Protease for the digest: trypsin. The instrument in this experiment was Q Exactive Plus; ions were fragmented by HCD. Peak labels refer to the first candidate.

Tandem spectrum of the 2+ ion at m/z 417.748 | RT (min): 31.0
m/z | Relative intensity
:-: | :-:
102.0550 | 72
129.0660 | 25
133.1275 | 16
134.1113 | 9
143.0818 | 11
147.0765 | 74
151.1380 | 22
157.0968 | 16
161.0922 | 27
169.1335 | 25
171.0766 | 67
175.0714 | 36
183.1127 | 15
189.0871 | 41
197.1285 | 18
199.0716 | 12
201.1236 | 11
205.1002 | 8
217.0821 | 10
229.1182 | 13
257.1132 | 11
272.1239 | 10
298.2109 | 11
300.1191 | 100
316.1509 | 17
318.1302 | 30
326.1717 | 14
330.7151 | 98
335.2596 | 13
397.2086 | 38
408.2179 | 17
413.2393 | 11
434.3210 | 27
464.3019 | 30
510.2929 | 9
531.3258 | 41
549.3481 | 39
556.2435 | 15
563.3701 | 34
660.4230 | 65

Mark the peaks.
- 151.1380: y1 +K(+4.03)
- 335.2596: y3 +AL
- 464.3019: y4 +E
- 563.3701: y5 +V
- 660.4230: y6 +P
- 330.7151: y6++
- 175.0714: b2 +SS
- 272.1239: b3 +P
- 133.1275: y1-H2O
- 134.1113: y1-NH3
- 147.0765: a2
- 326.1717: int(PVE)
- 397.2086: int(PVEA)
- 413.2393: int(VEAL)
- 510.2929: int(PVEAL)
- 102.0550: imm. E

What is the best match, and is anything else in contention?
SSPVEALK(+4.03) (almost certain)

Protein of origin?
Anamorsin (CIAPIN1, Q6FI81), residues 19 to 26.

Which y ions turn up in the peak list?
y1, y3, y4, y5 and y6.

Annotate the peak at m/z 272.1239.
The peak at m/z 272.1239 belongs to b3, i.e. the first 3 residues (SSP), charge 1+.